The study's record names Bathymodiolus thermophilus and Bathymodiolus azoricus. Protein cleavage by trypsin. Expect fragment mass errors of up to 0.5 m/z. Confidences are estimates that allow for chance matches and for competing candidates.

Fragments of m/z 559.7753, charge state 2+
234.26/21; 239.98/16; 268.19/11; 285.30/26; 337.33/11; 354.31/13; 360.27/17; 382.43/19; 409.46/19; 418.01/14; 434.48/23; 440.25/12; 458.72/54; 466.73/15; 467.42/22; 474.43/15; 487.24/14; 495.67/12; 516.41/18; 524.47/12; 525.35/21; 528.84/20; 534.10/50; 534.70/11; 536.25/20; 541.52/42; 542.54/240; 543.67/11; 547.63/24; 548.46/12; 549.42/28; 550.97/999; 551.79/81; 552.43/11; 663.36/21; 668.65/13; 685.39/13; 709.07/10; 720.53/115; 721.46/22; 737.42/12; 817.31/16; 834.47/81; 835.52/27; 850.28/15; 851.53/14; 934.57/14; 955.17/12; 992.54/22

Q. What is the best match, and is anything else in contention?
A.
1. QGVNGNDSLSK 99%

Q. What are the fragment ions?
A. 234.26 -> y2, 285.30 -> b3, 434.48 -> y4, 467.42 -> y9(2+), 549.42 -> y5, 550.97 -> p-H2O(2+), 663.36 -> y6, 720.53 -> y7, 721.46 -> y7 isotope, 834.47 -> y8, 835.52 -> y8 isotope

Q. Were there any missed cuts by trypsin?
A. No.